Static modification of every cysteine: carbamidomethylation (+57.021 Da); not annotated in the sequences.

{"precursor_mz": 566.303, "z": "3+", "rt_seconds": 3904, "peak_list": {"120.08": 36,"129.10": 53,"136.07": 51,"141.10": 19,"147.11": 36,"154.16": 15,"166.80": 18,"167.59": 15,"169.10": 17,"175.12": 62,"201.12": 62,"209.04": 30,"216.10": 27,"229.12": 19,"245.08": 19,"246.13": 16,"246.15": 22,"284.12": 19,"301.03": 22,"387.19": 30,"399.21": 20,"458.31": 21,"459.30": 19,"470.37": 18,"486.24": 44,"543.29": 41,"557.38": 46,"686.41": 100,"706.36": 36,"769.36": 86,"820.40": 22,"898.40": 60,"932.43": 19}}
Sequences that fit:
  NRGASPADEIEVVLAR (confidence 0.99)
Calculated monoisotopic mass: 1695.8904 Da; Explained intensity: 55%; Bond coverage: 9 of 15; From protein: Uncharacterized protein (NITMOv2_2380, A0A0K2GCV9); Location: 63-78; Protein's organism: Nitrospira moscoviensis; Order not fixed by the main ion series: N1-A4, P6-D8, V13-L14
Fragment ions: 141.10: internal-PA-28; 169.10: internal-PA; 175.12: y_1; 201.12: internal-EV-28; 229.12: internal-EV; 245.08: internal-DE; 246.15: y_2; 284.12: internal-PAD; 399.21: b_4; 458.31: y_4; 486.24: b_5; 557.38: y_5; 686.41: y_6; 769.36: b_8; 898.40: b_9

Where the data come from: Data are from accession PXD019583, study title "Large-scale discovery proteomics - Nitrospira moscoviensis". Species: Nitrospira moscoviensis. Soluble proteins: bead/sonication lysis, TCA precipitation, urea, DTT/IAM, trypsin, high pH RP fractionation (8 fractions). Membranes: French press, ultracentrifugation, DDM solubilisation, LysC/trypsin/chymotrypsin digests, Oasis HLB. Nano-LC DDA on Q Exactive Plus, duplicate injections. For digestion, trypsin was used.